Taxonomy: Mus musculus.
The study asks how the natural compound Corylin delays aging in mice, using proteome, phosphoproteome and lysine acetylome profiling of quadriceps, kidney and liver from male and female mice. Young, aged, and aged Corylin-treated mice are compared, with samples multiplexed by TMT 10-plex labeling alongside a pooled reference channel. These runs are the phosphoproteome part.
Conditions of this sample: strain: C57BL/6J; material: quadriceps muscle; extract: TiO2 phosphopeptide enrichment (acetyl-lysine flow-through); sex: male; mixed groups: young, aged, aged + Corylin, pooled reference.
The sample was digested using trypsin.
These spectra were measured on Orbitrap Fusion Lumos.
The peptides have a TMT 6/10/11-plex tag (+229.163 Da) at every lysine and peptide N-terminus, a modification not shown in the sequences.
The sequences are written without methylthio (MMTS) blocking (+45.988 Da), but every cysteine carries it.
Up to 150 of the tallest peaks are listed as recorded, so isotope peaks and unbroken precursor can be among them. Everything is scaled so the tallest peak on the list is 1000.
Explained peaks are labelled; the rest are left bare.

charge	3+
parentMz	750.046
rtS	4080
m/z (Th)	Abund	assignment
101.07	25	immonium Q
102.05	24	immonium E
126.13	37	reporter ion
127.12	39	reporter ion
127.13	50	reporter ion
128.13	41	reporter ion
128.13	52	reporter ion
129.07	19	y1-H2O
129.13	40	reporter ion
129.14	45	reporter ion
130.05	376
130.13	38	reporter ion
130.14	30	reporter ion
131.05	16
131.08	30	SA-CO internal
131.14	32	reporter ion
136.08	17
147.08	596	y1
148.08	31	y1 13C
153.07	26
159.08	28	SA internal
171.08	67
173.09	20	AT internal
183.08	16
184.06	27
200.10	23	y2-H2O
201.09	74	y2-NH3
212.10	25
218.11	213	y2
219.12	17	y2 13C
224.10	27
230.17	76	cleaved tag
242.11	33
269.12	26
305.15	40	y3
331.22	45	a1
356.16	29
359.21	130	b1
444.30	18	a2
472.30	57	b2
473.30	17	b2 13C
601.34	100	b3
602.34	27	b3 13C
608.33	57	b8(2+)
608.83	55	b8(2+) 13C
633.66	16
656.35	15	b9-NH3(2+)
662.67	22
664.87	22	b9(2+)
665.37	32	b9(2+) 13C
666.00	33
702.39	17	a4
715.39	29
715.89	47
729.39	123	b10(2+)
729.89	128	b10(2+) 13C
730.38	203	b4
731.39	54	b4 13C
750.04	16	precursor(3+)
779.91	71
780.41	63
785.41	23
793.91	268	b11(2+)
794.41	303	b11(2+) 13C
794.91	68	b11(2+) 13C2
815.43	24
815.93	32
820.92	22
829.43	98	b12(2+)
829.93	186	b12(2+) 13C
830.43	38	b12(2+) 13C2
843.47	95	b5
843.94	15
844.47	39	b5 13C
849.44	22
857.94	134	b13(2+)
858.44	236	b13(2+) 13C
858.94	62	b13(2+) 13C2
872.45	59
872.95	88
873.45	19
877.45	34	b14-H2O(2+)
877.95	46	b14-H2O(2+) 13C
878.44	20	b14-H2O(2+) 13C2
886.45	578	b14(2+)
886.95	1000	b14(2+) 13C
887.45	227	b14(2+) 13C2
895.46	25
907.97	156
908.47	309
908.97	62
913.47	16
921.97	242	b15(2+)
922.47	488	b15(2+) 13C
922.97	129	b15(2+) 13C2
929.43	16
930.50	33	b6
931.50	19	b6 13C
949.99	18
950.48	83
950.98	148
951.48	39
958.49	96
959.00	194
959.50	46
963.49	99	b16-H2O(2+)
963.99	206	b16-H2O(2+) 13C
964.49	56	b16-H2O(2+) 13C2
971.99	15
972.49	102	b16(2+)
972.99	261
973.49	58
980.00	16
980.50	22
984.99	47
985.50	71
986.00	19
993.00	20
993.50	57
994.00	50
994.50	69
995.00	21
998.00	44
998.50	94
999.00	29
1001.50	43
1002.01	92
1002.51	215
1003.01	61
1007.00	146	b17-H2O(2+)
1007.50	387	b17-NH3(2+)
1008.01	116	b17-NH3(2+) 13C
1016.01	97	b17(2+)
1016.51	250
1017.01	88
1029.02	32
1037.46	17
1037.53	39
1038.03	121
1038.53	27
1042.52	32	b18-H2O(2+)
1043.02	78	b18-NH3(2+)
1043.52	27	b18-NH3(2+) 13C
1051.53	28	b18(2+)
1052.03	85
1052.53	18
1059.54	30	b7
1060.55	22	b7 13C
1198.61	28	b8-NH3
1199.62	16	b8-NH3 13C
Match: ELEEISERLEEAGGATSAQ
Assignment confidence: high, 99%
Lower-ranked matches: none in contention
Chemical formula: C90[13C]4H155N24[15N]O38; Theoretical neutral mass: 2247.1069 Da; Backbone bonds with an ion: 18 of 18; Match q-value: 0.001; Measured neutral mass: 2247.116 Da; Specificity: one end was not made by the enzyme